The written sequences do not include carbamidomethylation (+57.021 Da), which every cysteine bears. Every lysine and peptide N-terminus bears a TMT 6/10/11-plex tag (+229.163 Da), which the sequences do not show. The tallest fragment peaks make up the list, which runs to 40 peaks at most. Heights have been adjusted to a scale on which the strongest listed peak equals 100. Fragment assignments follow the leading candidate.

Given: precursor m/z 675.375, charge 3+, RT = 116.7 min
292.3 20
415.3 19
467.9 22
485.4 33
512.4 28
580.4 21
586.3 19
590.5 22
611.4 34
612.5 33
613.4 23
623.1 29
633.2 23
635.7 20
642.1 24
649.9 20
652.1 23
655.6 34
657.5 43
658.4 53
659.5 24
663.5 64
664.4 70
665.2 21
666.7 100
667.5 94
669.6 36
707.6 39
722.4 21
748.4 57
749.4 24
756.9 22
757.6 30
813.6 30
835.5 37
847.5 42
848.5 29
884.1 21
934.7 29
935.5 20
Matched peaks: 512.4 y(4); 611.4 y(5); 748.4 y(6); 847.5 y(7); 652.1 y(12)²⁺; 722.4 b(4); 835.5 b(5); 934.7 b(6); 707.6 b(11)²⁺; 756.9 b(12)²⁺; 813.6 b(13)²⁺; 580.4 b(9)-H2O²⁺; 669.6 precursor-H2O³⁺; 749.4 y(6)+i; 848.5 y(7)+i; 935.5 b(6)+i
Possible identities:
1. FTEDLVGSVVHVLSHR, 0.99
Modified residues: only the fixed ones
Formula: C88[13C]4H147N24[15N]O26
Calculated mass: 2023.1054 Da
Backbone bonds with an ion: 8 of 15
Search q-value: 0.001
Protein match: MTOR-associated protein MEAK7 (MEAK7, Q6P9B6)
Protein positions: 129-144
Taxon: Homo sapiens
Order not shown by the fragments: F1-D4, G7-V9, S14-R16

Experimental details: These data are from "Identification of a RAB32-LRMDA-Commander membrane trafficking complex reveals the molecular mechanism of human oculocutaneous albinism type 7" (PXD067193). The analysed material came from Homo sapiens. Recorded for this sample: material: GFP-trap pulldown from cultured cells; treatment: GFP-trap pull-down; method: TMT 10plex, high-pH fractionated, SPS-MS3, Proteome Discoverer result file. Protease: trypsin. Ions fragmented via CID. Fragment m/z values are accurate only to about 0.5.